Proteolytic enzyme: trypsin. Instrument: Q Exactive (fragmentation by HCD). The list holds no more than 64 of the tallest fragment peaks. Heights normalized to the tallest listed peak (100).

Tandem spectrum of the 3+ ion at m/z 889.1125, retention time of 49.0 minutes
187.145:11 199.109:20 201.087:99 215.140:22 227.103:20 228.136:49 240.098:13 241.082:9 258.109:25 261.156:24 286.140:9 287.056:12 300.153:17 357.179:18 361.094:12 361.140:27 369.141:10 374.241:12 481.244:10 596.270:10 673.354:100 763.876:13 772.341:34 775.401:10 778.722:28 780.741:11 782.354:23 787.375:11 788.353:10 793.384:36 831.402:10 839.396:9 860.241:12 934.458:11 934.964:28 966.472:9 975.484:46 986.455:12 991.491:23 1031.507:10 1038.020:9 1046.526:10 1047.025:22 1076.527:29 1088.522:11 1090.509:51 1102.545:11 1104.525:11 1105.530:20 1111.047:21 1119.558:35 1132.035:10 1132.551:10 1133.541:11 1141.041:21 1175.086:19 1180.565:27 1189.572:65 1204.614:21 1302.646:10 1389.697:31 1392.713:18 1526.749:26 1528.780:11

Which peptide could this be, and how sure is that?
AEVQEQLNQVHSLVDSNTPSDLNK - 0.99

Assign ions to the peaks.
| m/z | ion |
|---|---|
| 199.11 | internal TP |
| 201.09 | b2 |
| 228.14 | internal VQ |
| 240.10 | internal QE-H2O |
| 258.11 | internal QE |
| 261.16 | y2 |
| 286.14 | internal TPS |
| 300.15 | b3 |
| 357.18 | internal EVQ |
| 374.24 | y3 |
| 673.35 | y6 |
| 763.88 | y14 2+ |
| 934.46 | y17 2+ |
| 975.48 | y9 |
| 1046.53 | y19-NH3 2+ |
| 1047.03 | y19-NH3 2+ isotope |
| 1090.51 | y10 |
| 1111.05 | y20-NH3 2+ |
| 1119.56 | y20 2+ |
| 1175.09 | y21-NH3 2+ |
| 1189.57 | y11 |
| 1302.65 | y12 |
| 1389.70 | y13 |
| 1526.75 | y14 |